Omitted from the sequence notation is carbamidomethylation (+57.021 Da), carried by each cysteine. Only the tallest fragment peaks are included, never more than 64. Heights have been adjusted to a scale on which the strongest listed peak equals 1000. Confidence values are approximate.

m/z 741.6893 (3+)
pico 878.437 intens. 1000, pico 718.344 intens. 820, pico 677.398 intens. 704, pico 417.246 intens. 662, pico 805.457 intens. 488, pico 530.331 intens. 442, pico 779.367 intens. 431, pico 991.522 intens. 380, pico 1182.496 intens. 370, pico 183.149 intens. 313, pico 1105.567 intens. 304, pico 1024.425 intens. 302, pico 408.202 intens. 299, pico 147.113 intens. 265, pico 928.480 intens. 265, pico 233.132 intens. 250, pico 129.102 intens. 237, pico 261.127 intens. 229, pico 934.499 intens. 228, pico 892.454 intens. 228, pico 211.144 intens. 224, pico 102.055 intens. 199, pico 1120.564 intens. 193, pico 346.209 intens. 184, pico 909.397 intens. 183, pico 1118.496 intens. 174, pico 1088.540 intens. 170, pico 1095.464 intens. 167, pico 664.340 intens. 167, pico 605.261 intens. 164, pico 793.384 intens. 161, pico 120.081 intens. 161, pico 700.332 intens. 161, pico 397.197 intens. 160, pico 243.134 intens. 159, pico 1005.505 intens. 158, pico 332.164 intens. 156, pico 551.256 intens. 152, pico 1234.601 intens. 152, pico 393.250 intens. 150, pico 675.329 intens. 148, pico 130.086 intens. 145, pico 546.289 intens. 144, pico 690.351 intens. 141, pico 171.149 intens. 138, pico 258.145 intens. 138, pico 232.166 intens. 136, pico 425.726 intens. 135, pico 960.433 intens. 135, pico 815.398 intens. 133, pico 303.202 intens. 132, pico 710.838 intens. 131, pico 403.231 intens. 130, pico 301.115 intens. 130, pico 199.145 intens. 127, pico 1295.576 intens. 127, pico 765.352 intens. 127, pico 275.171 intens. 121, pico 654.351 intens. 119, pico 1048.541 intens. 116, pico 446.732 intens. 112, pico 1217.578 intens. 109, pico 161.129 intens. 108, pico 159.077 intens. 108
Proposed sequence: M[+15.9949]LAESGLPIISADSM[+15.9949]EEAAQK 0.99
Modified residues: oxidation on M1 and oxidation on M15
Formula: C92H155N23O36S2
Calculated monoisotopic mass: 2222.0447 Da
Intensity explained: 42%
Source protein: Succinate--CoA ligase [ADP-forming] subunit beta (sucC, Q2T0U7)
Location: 360-380
Taxon: Burkholderia thailandensis
Peak labels:
pico 878.437 intens. 1000 <?>, pico 718.344 intens. 820 <b7>, pico 677.398 intens. 704 <?>, pico 417.246 intens. 662 <y4>, pico 805.457 intens. 488 <?>, pico 530.331 intens. 442 <?>, pico 779.367 intens. 431 <?>, pico 991.522 intens. 380 <?>, pico 1182.496 intens. 370 <y11>, pico 183.149 intens. 313 <?>, pico 1105.567 intens. 304 <?>, pico 1024.425 intens. 302 <y9>, pico 408.202 intens. 299 <?>, pico 147.113 intens. 265 <y1>, pico 928.480 intens. 265 <b9>, pico 233.132 intens. 250 <a2>, pico 129.102 intens. 237 <y1-H2O>, pico 261.127 intens. 229 <b2>, pico 934.499 intens. 228 <?>, pico 892.454 intens. 228 <?>, pico 211.144 intens. 224 <?>, pico 102.055 intens. 199 <imm(E)>, pico 1120.564 intens. 193 <?>, pico 346.209 intens. 184 <y3>, pico 909.397 intens. 183 <y8>, pico 1118.496 intens. 174 <y11-CH4SO>, pico 1088.540 intens. 170 <?>, pico 1095.464 intens. 167 <y10>, pico 664.340 intens. 167 <?>, pico 605.261 intens. 164 <b6>, pico 793.384 intens. 161 <?>, pico 120.081 intens. 161 <?>, pico 700.332 intens. 161 <b7-H2O>, pico 397.197 intens. 160 <?>, pico 243.134 intens. 159 <?>, pico 1005.505 intens. 158 <?>, pico 332.164 intens. 156 <b3>, pico 551.256 intens. 152 <?>, pico 1234.601 intens. 152 <?>, pico 393.250 intens. 150 <?>, pico 675.329 intens. 148 <y6>, pico 130.086 intens. 145 <y1-NH3>, pico 546.289 intens. 144 <y5>, pico 690.351 intens. 141 <a7>, pico 171.149 intens. 138 <?>, pico 258.145 intens. 138 <y2-NH3>, pico 232.166 intens. 136 <?>, pico 425.726 intens. 135 <?>, pico 960.433 intens. 135 <y9-CH4SO>, pico 815.398 intens. 133 <b8>, pico 303.202 intens. 132 <?>, pico 710.838 intens. 131 <?>, pico 403.231 intens. 130 <?>, pico 301.115 intens. 130 <?>, pico 199.145 intens. 127 <?>, pico 1295.576 intens. 127 <y12>, pico 765.352 intens. 127 <?>, pico 275.171 intens. 121 <y2>, pico 654.351 intens. 119 <b7-CH4SO>, pico 1048.541 intens. 116 <?>, pico 446.732 intens. 112 <?>, pico 1217.578 intens. 109 <?>, pico 161.129 intens. 108 <?>, pico 159.077 intens. 108 <?>

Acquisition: Organisms in this study: Homo sapiens and Burkholderia thailandensis. The sample: extract: total lysate (input); fraction: gel band 10. Protease: trypsin. Instrument used: Q Exactive.